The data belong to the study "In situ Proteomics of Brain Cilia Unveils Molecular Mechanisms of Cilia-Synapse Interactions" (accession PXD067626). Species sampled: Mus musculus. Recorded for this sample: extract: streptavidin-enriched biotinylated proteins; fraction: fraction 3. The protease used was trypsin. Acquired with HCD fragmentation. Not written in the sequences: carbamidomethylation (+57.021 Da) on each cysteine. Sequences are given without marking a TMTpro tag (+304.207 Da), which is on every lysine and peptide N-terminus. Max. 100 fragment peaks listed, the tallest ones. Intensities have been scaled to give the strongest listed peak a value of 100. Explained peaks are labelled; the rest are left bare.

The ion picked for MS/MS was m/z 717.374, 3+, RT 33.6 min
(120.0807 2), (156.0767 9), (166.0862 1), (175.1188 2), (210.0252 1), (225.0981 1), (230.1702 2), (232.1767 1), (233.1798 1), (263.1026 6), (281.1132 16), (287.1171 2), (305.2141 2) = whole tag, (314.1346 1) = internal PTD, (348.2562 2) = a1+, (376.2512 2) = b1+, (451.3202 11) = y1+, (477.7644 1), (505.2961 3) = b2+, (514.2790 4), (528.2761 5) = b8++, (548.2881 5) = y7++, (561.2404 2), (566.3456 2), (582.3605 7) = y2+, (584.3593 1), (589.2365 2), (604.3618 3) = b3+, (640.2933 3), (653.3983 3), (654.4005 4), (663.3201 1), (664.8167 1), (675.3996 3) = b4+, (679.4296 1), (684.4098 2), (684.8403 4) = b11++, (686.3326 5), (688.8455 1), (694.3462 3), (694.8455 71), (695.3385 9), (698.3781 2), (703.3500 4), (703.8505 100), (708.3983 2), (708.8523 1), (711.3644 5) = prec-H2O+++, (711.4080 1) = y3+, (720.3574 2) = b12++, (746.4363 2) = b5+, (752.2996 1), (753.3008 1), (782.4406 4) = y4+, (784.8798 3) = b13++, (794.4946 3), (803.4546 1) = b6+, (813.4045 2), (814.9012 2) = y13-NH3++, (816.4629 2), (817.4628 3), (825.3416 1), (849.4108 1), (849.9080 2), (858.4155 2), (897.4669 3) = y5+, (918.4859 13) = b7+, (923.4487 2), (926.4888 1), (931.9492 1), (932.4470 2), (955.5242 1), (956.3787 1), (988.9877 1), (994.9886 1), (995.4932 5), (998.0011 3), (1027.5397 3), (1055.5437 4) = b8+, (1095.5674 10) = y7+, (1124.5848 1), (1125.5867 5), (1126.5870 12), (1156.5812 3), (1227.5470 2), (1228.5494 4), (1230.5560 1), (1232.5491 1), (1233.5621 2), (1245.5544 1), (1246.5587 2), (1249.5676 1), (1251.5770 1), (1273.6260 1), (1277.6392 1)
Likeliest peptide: AEVAAGDHPTDAEMK
Conf.: confident
PTMs: only the fixed ones; Molecular formula: C79[13C]14H150N20[15N]4O31S; Backbone bonds with an ion: 13 of 14; Precursor neutral mass: 2149.100 Da; Residues the ladder does not order: P9-T10